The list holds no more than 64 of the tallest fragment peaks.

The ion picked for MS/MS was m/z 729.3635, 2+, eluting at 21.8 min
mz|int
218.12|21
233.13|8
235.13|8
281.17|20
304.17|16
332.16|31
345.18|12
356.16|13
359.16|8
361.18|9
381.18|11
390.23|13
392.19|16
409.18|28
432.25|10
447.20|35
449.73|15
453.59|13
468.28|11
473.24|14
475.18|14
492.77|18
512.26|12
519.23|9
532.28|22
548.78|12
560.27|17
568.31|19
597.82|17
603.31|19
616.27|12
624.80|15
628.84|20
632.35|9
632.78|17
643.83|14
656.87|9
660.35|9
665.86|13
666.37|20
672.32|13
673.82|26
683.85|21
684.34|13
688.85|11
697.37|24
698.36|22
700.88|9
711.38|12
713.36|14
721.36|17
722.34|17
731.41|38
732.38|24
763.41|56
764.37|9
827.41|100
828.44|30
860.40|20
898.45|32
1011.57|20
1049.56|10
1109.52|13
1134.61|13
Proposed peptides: {"M[Oxidation]IADIAPAHISM[Oxidation]R": "90%"}
Mods: oxidation on M1 and oxidation on M12; Elemental formula: C61H104N18O19S2; Monoisotopic mass: 1456.7167 Da; Explained intensity: 23%; Cleavages seen: 4 of 12; Order not fixed by the main ion series: M1-A3, D4-I5, P7-I10, S11-R13
What each peak is: 233.13 = a2; 304.17 = a3; 332.16 = b3; 409.18 = y3; 449.73 = y8^2; 532.28 = a5; 560.27 = b5; 827.41 = y7; 898.45 = y8

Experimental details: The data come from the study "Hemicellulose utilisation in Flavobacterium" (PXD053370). Material from Flavobacterium sp. F52 was analysed. The sample: strain: DSM2064 (UW101); material: whole cells; medium: minimal A medium with xyloglucan. Peptides were generated by digestion with trypsin. MS used: Orbitrap Fusion.